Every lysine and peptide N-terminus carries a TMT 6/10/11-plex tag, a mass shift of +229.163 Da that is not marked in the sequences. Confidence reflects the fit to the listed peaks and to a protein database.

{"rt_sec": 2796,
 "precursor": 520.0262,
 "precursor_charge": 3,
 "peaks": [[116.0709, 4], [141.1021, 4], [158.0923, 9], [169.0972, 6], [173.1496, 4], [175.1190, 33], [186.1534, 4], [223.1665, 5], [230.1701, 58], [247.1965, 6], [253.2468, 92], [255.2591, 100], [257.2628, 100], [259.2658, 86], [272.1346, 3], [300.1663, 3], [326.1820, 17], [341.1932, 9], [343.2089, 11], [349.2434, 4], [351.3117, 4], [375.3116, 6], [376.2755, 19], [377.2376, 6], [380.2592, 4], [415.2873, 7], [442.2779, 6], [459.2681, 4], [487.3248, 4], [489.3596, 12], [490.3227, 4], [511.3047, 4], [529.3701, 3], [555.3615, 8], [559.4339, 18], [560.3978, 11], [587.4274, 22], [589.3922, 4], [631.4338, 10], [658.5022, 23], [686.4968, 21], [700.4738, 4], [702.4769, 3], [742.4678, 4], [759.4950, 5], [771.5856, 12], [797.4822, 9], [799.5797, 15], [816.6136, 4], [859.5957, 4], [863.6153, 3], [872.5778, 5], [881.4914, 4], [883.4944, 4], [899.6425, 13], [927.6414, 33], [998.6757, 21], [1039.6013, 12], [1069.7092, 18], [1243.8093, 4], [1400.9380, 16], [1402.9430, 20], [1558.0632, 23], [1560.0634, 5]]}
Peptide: KVLNRIK [uncertain] or KVLNRLK [uncertain]
These differ only by I and L, which have the same mass.
Observed mass: 1557.057 Da
Assigned peaks for the leading candidate:
tag ion: 230.1701
y1: 376.2755
y4++: 380.2592
y2: 489.3596
a1: 559.4339
b1: 587.4274
a2: 658.5022
b2: 686.4968
y4: 759.4950
a3: 771.5856
b3: 799.5797
y5: 872.5778

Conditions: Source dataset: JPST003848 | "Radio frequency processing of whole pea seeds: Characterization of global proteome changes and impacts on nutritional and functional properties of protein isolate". The material is from Lathyrus oleraceus subsp. oleraceus. Experimental condition: material: seed protein isolate. Protease used: trypsin. Run on Q Exactive.